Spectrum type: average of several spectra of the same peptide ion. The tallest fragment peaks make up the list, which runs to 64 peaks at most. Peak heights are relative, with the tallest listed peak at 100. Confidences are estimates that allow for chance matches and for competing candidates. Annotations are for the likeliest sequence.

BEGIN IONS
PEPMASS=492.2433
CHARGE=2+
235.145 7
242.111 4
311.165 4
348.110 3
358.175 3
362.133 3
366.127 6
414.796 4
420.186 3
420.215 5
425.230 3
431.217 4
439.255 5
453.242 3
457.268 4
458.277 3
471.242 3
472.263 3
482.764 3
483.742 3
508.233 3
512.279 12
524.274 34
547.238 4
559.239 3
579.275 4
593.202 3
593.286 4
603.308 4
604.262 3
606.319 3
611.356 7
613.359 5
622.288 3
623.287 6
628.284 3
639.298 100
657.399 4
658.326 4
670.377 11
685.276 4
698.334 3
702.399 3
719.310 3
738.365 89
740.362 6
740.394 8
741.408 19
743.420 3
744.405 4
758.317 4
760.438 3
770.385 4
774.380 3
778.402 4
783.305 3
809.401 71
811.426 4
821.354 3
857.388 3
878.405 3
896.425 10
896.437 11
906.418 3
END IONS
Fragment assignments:
  524.274 y4
  639.298 y5 +D
  738.365 y6 +V
  809.401 y7 +A
  896.437 y8 +S
  420.215 y3-NH3
  348.110 int. DSY-H2O
  366.127 int. DSY
Possible peptides:
1. SSAVDSYVR (confidence 99%)
PTMs: none; Chemical formula: C41H66N12O16; Backbone bonds with an ion: 5 of 8

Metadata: The sample was taken from Zea mays. Fragmentation by CID.